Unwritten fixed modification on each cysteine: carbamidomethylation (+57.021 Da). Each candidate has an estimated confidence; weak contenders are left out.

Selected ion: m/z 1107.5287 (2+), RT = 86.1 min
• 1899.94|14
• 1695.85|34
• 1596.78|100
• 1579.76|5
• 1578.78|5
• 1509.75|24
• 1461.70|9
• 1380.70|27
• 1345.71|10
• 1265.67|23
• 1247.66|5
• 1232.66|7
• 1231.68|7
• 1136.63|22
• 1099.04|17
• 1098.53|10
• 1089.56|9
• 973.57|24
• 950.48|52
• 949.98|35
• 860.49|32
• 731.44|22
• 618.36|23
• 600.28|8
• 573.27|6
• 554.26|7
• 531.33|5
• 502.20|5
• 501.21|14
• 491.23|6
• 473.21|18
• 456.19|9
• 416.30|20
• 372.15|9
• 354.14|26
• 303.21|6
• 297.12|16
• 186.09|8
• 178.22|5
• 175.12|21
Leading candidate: EGQGFVSEDEYLEISDIKR
Estimated probability: 0.99
Modifications: none
Elemental formula: C96H148N24O36
Precursor error: -2.7 ppm
Backbone bonds with an ion: 16 of 18
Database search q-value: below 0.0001
Protein match: Opioid-binding protein/cell adhesion molecule (OPCML, Q14982)
Precursor neutral mass: 2213.043 Da
Order taken from the database: E1-Q3
Peak labels:
• 1899.94|14 [y16+]
• 1695.85|34 [y14+]
• 1596.78|100 [y13+]
• 1579.76|5 [y13-NH3+]
• 1578.78|5 [y13-H2O+]
• 1509.75|24 [y12+]
• 1461.70|9 [?]
• 1380.70|27 [y11+]
• 1345.71|10 [?]
• 1265.67|23 [y10+]
• 1247.66|5 [y10-H2O+]
• 1232.66|7 [?]
• 1231.68|7 [?]
• 1136.63|22 [y9+]
• 1099.04|17 [p-H2O++ 13C]
• 1098.53|10 [p-H2O++]
• 1089.56|9 [?]
• 973.57|24 [y8+]
• 950.48|52 [?]
• 949.98|35 [?]
• 860.49|32 [y7+]
• 731.44|22 [y6+]
• 618.36|23 [y5+]
• 600.28|8 [b6-H2O+]
• 573.27|6 [?]
• 554.26|7 [?]
• 531.33|5 [y4+]
• 502.20|5 [?]
• 501.21|14 [b5-H2O+]
• 491.23|6 [?]
• 473.21|18 [?]
• 456.19|9 [?]
• 416.30|20 [y3+]
• 372.15|9 [b4+]
• 354.14|26 [b4-H2O+]
• 303.21|6 [y2+]
• 297.12|16 [b3-H2O+]
• 186.09|8 [internal GQ]
• 178.22|5 [?]
• 175.12|21 [y1+]

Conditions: Sample organism: Homo sapiens. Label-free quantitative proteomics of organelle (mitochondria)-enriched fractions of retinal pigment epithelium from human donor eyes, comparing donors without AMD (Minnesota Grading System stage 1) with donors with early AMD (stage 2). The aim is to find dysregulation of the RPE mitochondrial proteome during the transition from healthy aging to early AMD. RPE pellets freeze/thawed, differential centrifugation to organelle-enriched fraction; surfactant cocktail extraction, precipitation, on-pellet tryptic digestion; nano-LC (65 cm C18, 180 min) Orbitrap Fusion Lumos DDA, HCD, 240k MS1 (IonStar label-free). Conditions of this sample: material: retinal pigment epithelium, organelle-enriched fraction; clinical group: early AMD (Minnesota Grading System stage 2). Digestion was done with trypsin. Instrument | Orbitrap Fusion Lumos.